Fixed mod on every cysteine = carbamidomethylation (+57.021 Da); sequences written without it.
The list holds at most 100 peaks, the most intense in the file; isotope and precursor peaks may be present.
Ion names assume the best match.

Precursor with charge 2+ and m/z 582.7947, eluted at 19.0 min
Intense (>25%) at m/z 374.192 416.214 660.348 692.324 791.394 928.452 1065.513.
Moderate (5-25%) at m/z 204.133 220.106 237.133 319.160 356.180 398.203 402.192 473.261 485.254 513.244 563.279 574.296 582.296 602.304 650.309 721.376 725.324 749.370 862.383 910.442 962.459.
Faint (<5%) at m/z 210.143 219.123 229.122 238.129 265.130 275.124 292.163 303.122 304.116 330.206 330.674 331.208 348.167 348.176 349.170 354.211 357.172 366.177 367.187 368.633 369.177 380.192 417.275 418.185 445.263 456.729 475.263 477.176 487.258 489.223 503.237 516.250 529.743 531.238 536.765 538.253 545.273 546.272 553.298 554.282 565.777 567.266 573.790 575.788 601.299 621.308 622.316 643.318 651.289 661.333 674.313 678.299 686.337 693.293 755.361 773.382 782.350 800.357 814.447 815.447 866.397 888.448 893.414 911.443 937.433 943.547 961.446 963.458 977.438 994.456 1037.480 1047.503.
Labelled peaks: 928.452 [y8], 1065.513 [y9], 416.214 [y4], 791.394 [y7], 374.192 [b3], 692.324 [y6], 237.133 [b2], 563.279 [y5], 749.370 [b6], 602.304 [b5], 513.244 [internal HVEF], 910.442 [y8-H2O], 356.180 [b3-H2O], 398.203 [y4-H2O], 473.261 [b4], 721.376 [a6], 319.160 [y3], 204.133 [y2], 674.313 [y6-H2O], 503.237 [internal HHVE], 961.446 [b8], 275.124 [internal HH], 573.790 [precursor-H2O++], 366.177 [internal HVE], 445.263 [a4], 1047.503 [y9-H2O], 348.167 [internal HVE-H2O], 545.273 [y5-H2O], 911.443 [y8-H2O isotope], 773.382 [y7-H2O], 219.123 [b2-H2O]
Putative IDs:
- VHHVEFPDGK | secure, 99%
Mods: none; Formula: C53H77N15O15; Cleavages seen: 8 of 9; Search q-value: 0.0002; Species: Caulobacter vibrioides; Precursor neutral mass: 1163.575 Da; Peptide ends: one end was not made by the enzyme; Residues the ladder does not order: G9-K10

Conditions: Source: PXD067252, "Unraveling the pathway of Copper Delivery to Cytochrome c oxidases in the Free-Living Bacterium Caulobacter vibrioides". The sample comes from Caulobacter vibrioides NA1000. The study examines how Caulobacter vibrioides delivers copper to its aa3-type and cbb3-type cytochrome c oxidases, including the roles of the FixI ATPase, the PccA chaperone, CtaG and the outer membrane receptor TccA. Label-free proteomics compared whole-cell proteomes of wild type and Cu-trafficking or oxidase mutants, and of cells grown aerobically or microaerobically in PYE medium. Experimental condition: strain: NA1000; material: whole cells. Proteolysis: trypsin. Instrument: timsTOF Pro.